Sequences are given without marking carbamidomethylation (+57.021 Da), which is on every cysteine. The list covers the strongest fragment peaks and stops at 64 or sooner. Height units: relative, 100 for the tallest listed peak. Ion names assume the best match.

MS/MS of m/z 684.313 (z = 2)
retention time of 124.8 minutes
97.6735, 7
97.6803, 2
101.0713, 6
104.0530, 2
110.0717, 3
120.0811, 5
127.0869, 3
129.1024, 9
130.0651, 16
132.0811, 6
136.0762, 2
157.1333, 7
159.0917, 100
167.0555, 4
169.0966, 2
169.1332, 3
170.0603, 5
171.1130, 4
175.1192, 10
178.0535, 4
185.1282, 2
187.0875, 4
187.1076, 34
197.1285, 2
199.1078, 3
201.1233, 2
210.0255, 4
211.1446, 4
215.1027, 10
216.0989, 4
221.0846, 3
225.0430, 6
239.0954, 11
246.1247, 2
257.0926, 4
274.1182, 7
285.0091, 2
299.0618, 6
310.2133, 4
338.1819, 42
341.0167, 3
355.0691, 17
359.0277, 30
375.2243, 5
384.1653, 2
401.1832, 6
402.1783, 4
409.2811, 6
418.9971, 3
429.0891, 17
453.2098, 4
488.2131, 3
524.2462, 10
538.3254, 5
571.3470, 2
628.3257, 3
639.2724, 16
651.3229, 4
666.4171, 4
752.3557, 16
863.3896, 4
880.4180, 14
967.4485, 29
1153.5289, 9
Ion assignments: {"159.09": "imm(W)", "338.18": "y2", "187.11": "a2", "967.45": "y8", "639.27": "y5", "752.36": "y6", "880.42": "y7", "215.10": "b2", "524.25": "y4", "175.12": "y1", "1153.53": "y9", "274.12": "internal WS", "101.07": "imm(Q)", "401.18": "b3", "216.10": "internal SQ", "402.18": "internal WSQ", "863.39": "y7-17", "453.21": "y3", "488.21": "b4", "136.08": "imm(Y)", "384.17": "internal WSQ-18", "246.12": "internal WS-28"}
Assignment: DVWSQIDADYR
ID confidence: secure
Mods: none; Calculated mass: 1366.6153 Da; Bonds covered: 9 of 10; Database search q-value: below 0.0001; From protein: Trichohyalin (LtaPh_2210000, A0A640KG94); Protein positions: 112-122; Taxon: Leishmania tarentolae; Precursor neutral mass: 1366.611 Da; Residues the ladder does not order: D1-V2

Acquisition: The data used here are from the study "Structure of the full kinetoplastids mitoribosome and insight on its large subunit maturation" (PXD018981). Species in the dataset: Leishmania tarentolae and Trypanosoma cruzi cruzi. Peptides were produced with trypsin as the protease. Instrument: Q Exactive, HCD.